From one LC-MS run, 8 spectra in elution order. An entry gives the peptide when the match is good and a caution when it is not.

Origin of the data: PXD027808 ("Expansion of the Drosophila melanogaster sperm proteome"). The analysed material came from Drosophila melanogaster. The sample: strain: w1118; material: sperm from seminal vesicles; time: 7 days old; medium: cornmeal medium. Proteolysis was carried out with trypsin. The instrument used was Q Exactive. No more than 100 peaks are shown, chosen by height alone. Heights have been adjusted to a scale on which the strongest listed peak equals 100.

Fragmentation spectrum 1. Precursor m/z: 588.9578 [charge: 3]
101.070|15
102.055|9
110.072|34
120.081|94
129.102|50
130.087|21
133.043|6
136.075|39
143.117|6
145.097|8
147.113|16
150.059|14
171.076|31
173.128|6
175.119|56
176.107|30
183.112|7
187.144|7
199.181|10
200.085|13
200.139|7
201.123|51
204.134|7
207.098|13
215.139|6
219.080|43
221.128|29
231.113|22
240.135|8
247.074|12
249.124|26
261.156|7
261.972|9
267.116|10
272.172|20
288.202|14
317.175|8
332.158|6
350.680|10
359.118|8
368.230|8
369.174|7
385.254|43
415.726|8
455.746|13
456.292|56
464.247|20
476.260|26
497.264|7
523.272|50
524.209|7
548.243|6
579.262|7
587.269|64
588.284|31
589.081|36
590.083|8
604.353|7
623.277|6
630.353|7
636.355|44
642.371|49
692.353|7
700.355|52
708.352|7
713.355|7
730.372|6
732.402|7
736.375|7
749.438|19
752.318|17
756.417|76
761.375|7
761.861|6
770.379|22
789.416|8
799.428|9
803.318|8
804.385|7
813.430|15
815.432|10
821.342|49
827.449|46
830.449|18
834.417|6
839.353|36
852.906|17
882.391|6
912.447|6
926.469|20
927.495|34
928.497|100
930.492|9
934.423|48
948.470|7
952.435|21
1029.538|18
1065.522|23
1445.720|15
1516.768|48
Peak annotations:
- Imm-E, 102.055
- Imm-H, 110.072
- y1, 175.119
- y6++, 350.680
- y5-CH4SO, 523.272
- b5, 524.209
- y5, 587.269
- b6, 623.277
- y6-CH4SO, 636.355
- y6, 700.355
- y7-CH4SO, 749.438
- b7, 752.318
- y7, 813.430
- b8-H2O, 821.342
- b8, 839.353
- b9-H2O, 934.423
- b9, 952.435
- b10, 1065.522
Best hit: [+42.0106]-ATDHGVESILIGM[+15.9949]AHR
P(correct): 40%
Observed mass: 1763.852 Da

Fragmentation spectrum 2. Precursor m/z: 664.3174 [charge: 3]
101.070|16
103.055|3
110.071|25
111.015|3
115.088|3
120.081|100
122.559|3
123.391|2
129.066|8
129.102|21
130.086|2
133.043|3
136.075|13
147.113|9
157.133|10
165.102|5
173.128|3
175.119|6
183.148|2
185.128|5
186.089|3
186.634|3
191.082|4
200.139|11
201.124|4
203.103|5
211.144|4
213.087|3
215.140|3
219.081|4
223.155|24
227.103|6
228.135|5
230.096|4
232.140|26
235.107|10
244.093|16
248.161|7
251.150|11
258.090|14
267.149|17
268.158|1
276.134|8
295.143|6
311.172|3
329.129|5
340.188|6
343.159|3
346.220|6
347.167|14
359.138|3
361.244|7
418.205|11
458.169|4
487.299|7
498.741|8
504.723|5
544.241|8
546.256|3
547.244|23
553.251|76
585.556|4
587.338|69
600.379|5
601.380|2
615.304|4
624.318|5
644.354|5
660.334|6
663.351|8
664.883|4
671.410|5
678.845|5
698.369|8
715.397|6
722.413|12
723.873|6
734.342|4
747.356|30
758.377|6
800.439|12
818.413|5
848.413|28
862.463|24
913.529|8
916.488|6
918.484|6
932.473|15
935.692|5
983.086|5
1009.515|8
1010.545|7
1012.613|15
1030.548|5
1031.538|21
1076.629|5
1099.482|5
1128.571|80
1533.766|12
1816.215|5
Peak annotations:
- a2, 101.070
- Imm-H, 110.071
- Imm-F, 120.081
- b2, 129.066
- y1, 175.119
- b3, 244.093
- int NLD, 343.159
- y12++, 678.845
- y6, 722.413
- y8, 916.488
- y9, 1031.538
- y10, 1128.571
Best hit: GADFENLDPDGHFIVSTR selected as M+1
P(correct): 75%
Observed mass: 1989.930 Da (M+1 peak)

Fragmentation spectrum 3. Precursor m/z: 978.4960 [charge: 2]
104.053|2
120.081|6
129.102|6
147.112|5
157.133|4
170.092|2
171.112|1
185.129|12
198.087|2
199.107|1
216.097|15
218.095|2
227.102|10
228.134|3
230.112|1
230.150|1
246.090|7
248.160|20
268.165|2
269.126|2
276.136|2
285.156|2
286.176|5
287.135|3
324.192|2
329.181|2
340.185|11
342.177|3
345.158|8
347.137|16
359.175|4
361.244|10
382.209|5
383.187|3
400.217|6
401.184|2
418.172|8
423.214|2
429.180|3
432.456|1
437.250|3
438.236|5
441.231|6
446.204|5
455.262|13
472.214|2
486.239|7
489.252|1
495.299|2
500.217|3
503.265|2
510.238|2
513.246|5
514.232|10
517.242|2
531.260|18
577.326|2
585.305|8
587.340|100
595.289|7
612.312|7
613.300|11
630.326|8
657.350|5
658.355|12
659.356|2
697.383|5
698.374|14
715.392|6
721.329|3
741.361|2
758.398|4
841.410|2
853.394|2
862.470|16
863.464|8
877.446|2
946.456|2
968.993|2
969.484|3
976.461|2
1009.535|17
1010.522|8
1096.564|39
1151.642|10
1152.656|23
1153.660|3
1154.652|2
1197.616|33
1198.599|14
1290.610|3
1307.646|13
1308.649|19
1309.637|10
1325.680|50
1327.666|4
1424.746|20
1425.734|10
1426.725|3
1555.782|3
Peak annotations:
- Imm-M, 104.053
- Imm-F, 120.081
- y1-H2O, 129.102
- y1, 147.112
- a2, 157.133
- b2, 185.129
- int TN-H2O, 198.087
- int PE-CO, 199.107
- int TN, 216.097
- int NM-CO, 218.095
- int PE, 227.102
- int VQ, 228.134
- int QT, 230.112
- y2-H2O, 230.150
- int NM, 246.090
- y2, 248.160
- b3-H2O, 268.165
- int ATN-H2O, 269.126
- int FQ, 276.136
- b3, 286.176
- int ATN, 287.135
- int VQT, 329.181
- int PEI, 340.185
- int NMV, 345.158
- int TNM, 347.137
- int MVQ, 359.175
- y3, 361.244
- b4-H2O, 382.209
- b4-NH3, 383.187
- b4, 400.217
- int PEIT, 441.231
- int TNMV, 446.204
- a5, 503.265
- int SFFQ, 510.238
- b5-H2O, 513.246
- b5-NH3, 514.232
- b5, 531.260
- y5, 587.340
- b6-H2O, 612.312
- b6-NH3, 613.300
- b6, 630.326
- y6-H2O, 697.383
- y6-NH3, 698.374
- y6, 715.392
- b7-NH3, 741.361
- y7, 862.470
- b9, 946.456
- precursor-H2O++, 968.993
- precursor-NH3++, 969.484
- y8, 1009.535
- y9, 1096.564
- y10, 1197.616
- y11-NH3, 1308.649
- y11, 1325.680
- y12, 1424.746
- y13, 1555.782
Best hit: LATNMVQTSFFQPEITK selected as M+1
P(correct): 99%
Calculated mass: 1953.9870 Da | Observed mass: 1954.977 Da (M+1 peak)

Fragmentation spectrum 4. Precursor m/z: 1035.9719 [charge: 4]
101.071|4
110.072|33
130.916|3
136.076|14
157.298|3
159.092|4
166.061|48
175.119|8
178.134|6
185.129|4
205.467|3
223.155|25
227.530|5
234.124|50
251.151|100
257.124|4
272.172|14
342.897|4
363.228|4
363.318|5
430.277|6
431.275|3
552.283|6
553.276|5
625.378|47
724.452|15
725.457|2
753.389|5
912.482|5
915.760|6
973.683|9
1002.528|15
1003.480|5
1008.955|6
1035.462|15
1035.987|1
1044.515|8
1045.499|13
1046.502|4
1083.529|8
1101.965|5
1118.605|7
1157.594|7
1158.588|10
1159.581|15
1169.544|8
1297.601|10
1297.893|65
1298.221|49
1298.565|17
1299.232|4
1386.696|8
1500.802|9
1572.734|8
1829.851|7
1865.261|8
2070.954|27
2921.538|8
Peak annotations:
- Imm-Q, 101.071
- Imm-H, 110.072
- Imm-Y, 136.076
- Imm-W, 159.092
- y1, 175.119
- a2, 223.155
- b2, 251.151
- y2, 272.172
- y5, 625.378
- y6, 724.452
- y6 isotope, 725.457
- y8, 1002.528
- y18++, 1083.529
- b20++, 1101.965
- y20++, 1169.544
Best hit: IHPFDESDFTHYAQDGN[+0.9840]GGIWFC[+57.0215]DINTYDVPQKPR
P(correct): 85%
Calculated mass: 4139.8384 Da | Observed mass: 4139.858 Da

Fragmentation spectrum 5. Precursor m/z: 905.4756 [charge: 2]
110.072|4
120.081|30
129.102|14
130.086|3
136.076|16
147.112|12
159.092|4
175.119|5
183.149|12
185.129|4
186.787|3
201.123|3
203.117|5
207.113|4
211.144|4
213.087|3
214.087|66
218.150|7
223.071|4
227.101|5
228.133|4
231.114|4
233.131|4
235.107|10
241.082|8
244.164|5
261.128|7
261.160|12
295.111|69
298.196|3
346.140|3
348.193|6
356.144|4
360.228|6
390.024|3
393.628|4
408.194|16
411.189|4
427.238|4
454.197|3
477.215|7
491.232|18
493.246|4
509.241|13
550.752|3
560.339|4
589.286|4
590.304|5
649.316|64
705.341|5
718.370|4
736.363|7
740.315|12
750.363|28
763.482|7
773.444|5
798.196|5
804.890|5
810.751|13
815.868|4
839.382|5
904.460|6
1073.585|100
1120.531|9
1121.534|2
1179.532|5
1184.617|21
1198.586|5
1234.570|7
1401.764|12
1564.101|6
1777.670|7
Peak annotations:
- Imm-F, 120.081
- y1-H2O, 129.102
- y1-NH3, 130.086
- y1, 147.112
- int PL-CO, 183.149
- int TV, 201.123
- int PL, 211.144
- int PE, 227.101
- int VQ, 228.133
- b2-CH4SO, 231.114
- int M[+15.9949]I-CO, 233.131
- int M[+15.9949]I, 261.128
- b2, 295.111
- int PEE, 356.144
- b3, 408.194
- b4-H2O, 491.232
- b4, 509.241
- b5-H2O, 590.304
- y5, 649.316
- b6, 736.363
- y6, 750.363
- y9, 1073.585
- y10-NH3, 1184.617
- y12, 1401.764
Best hit: FM[+15.9949]ITVQPLLTPEEFK selected as M+1
P(correct): 99%
Calculated mass: 1807.9430 Da | Observed mass: 1808.937 Da (M+1 peak)

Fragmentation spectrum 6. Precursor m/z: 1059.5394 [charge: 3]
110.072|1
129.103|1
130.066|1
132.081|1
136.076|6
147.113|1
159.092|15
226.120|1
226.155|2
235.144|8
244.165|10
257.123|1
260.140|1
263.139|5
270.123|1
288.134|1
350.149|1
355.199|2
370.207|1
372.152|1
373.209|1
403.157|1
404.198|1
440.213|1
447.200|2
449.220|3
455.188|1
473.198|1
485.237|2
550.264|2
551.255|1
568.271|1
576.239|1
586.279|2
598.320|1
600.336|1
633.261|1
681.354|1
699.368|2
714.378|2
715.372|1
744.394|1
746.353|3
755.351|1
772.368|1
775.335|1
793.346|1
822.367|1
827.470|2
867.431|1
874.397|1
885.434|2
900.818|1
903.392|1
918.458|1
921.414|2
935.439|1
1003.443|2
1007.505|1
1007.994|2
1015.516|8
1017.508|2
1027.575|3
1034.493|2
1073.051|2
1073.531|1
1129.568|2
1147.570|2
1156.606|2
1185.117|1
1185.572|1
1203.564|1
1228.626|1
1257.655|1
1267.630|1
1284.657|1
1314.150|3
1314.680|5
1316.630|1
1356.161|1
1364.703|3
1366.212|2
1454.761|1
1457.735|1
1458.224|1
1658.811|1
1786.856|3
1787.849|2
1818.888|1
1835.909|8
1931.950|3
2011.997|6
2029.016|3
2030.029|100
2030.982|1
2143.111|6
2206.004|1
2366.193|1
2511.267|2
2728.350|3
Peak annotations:
- Imm-H, 110.072
- y1-H2O, 129.103
- Imm-Y, 136.076
- y1, 147.113
- Imm-W, 159.092
- y2-H2O, 226.155
- a2, 235.144
- y2, 244.165
- int GAQ, 257.123
- int WT-CO, 260.140
- b2, 263.139
- int WT-H2O, 270.123
- int WT, 288.134
- int YW, 350.149
- y3-H2O, 355.199
- int GAQI, 370.207
- int N[+0.9840]GAQ, 372.152
- y3, 373.209
- int WTN[+0.9840], 403.157
- int PPHD, 447.200
- b3, 449.220
- b4, 550.264
- int PPHDE, 576.239
- y5, 600.336
- int PPHDEG, 633.261
- y6, 714.378
- b7-H2O, 775.335
- b7, 793.346
- y7, 827.470
- b8-H2O, 903.392
- y16++, 918.458
- b8, 921.414
- y18++, 1015.516
- y9, 1027.575
- b9, 1034.493
- b10-H2O, 1129.568
- b10, 1147.570
- y10, 1156.606
- y11-NH3, 1267.630
- y11, 1284.657
- y24++, 1314.150
- y25-NH3++, 1356.161
- y25++, 1364.703
- y13, 1454.761
- y26++, 1457.735
- y16-NH3, 1818.888
- y16, 1835.909
- y18-H2O, 2011.997
- y18, 2030.029
- y19, 2143.111
- y21-H2O, 2366.193
- y25, 2728.350
Best hit: VYWTN[+0.9840]GAQIIPPHDEGIQESILNNLEPK
P(correct): 98%
Calculated mass: 3175.5826 Da | Observed mass: 3175.596 Da

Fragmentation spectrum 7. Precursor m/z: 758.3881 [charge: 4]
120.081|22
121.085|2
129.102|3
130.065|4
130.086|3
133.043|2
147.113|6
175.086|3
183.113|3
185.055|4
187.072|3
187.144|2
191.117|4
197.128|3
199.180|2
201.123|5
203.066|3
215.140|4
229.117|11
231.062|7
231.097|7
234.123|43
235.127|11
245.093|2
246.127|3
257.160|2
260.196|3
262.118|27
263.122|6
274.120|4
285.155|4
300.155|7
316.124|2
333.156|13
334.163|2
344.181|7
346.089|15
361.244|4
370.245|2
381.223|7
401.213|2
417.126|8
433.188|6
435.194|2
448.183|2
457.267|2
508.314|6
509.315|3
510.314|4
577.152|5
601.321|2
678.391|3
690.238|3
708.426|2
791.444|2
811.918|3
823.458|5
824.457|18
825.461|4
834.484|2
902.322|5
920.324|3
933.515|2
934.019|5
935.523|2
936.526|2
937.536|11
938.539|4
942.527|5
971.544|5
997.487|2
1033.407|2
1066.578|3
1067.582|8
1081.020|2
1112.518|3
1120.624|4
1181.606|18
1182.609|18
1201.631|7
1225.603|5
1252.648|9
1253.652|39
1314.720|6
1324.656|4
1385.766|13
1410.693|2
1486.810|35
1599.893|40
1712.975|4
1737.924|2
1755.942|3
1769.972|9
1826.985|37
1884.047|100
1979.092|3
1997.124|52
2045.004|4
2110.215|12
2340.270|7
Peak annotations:
- y1-H2O, 129.102
- y1-NH3, 130.086
- Imm-C(cam), 133.043
- y1, 147.113
- int SL-H2O, 183.113
- int DA, 187.072
- int LT-CO, 187.144
- y3++, 191.117
- int LT-H2O, 197.128
- int SL, 201.123
- a2, 203.066
- int LT, 215.140
- b2, 231.062
- int TE, 231.097
- int C[+57.0215]L-CO, 246.127
- int C[+57.0215]L, 274.120
- int LGGG, 285.155
- int LTE, 344.181
- b3, 346.089
- y3, 381.223
- y10+++, 401.213
- b4, 417.126
- int LTEI, 457.267
- b5, 577.152
- y10++, 601.321
- y6, 678.391
- b6, 690.238
- y14-H2O++, 791.444
- y7, 834.484
- b8-H2O, 902.322
- b8, 920.324
- y18-H2O++, 933.515
- y18-NH3++, 934.019
- y18++, 942.527
- y8, 971.544
- b9, 1033.407
- y10, 1201.631
- y11, 1314.720
- y12, 1385.766
- y13, 1486.810
- y14, 1599.893
- y15, 1712.975
- y16, 1769.972
- y17, 1826.985
- y18, 1884.047
- y19-H2O, 1979.092
- y19, 1997.124
- y20, 2110.215
- y22, 2340.270
Best hit: DDDAC[+57.0215]LTEILGGGIITAITEHRPSLPHK selected as M+1
P(correct): 99%
Calculated mass: 3028.5288 Da | Observed mass: 3029.523 Da (M+1 peak)

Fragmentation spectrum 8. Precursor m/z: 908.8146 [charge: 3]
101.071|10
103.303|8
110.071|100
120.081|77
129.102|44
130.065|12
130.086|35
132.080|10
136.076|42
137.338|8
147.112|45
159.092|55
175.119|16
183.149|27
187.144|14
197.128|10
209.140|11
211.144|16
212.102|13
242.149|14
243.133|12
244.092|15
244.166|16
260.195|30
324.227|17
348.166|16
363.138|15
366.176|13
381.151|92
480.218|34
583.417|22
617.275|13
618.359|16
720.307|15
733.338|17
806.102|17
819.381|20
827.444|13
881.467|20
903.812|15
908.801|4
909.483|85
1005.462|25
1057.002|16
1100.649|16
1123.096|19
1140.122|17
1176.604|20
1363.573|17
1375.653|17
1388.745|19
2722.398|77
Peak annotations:
- Imm-Q, 101.071
- Imm-H, 110.071
- Imm-F, 120.081
- y1-H2O, 129.102
- y1-NH3, 130.086
- Imm-Y, 136.076
- y1, 147.112
- int LP-CO, 183.149
- y3++, 187.144
- int LP, 211.144
- b2, 244.092
- y2, 260.195
- int LPI, 324.227
- int HVE-H2O, 348.166
- b3-H2O, 363.138
- int HVE, 366.176
- b3, 381.151
- b4, 480.218
- y5, 583.417
- y11++, 618.359
- y21+++, 827.444
- b17-H2O++, 1005.462
Best hit: DQHVEDYLFIDLHM[+15.9949]GPTLPILLK selected as M+1
P(correct): 90%
Calculated mass: 2722.4040 Da | Observed mass: 2723.422 Da (M+1 peak)